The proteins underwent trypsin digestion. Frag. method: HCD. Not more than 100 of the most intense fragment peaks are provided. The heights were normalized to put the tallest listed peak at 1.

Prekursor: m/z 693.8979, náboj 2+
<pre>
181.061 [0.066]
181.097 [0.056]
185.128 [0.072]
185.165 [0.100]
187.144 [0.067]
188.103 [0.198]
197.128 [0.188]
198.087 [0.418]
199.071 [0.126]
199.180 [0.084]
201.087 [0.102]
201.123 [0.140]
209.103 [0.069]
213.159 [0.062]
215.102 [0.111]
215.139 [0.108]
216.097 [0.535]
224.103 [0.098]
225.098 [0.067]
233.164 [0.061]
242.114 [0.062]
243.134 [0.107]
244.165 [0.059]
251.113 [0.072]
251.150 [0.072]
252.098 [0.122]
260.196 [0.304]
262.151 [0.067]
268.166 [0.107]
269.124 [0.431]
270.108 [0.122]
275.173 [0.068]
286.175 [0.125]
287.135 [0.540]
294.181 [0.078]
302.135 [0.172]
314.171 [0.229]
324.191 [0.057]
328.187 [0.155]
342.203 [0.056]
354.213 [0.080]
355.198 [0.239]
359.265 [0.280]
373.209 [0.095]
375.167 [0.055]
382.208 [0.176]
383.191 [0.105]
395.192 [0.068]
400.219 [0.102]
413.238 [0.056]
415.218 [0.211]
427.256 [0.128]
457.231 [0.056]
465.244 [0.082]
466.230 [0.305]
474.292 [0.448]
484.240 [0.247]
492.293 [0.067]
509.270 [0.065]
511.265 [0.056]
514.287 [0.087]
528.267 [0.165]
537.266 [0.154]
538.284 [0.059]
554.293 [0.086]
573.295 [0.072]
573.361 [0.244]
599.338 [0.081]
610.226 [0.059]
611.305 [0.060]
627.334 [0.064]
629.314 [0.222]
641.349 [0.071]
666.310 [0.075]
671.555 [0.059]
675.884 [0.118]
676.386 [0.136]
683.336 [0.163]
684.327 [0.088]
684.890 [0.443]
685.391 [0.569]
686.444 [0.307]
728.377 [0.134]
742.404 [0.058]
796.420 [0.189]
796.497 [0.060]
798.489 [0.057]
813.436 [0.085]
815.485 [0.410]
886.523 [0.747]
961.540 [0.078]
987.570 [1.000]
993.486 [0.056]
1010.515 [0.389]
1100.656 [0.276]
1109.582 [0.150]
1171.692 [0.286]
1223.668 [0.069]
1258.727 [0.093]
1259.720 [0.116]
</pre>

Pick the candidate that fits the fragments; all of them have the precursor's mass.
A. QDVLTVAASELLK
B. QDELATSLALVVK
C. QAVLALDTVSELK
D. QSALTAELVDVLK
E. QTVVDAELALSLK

D - QSALTAELVDVLK.

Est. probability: 99%
Peak identities: 185.128: int AL | 185.165: int LV-CO | 187.144: int LT-CO | 188.103: a(2) | 197.128: int LT-H2O | 198.087: b(2)-H2O | 199.071: b(2)-NH3 | 201.087: int AE | 213.159: int LV | 215.102: int VD | 215.139: int LT | 216.097: b(2) | 243.134: int EL | 260.196: y(2) | 268.166: int ALT-H2O | 269.124: b(3)-H2O | 270.108: b(3)-NH3 | 286.175: int ALT | 287.135: b(3) | 302.135: int TAE | 314.171: int AEL | 324.191: int ELV-H2O | 328.187: int LVD | 342.203: int ELV | 359.265: y(3) | 373.209: int SALT | 382.208: b(4)-H2O | 383.191: b(4)-NH3 | 400.219: b(4) | 413.238: int AELV | 415.218: int LTAE | 427.256: int LVDV | 457.231: int ELVD | 474.292: y(4) | 484.240: b(5)-NH3 | 554.293: b(6)-H2O | 573.361: y(5) | 683.336: b(7)-H2O | 684.890: precursor-H2O^2 | 685.391: precursor-H2O^2 M+1 | 686.444: y(6) | 796.420: b(8)-H2O | 815.485: y(7) | 886.523: y(8) | 987.570: y(9) | 1010.515: b(10)-H2O | 1100.656: y(10) | 1109.582: b(11)-H2O | 1171.692: y(11) | 1258.727: y(12) | 1259.720: y(12) M+1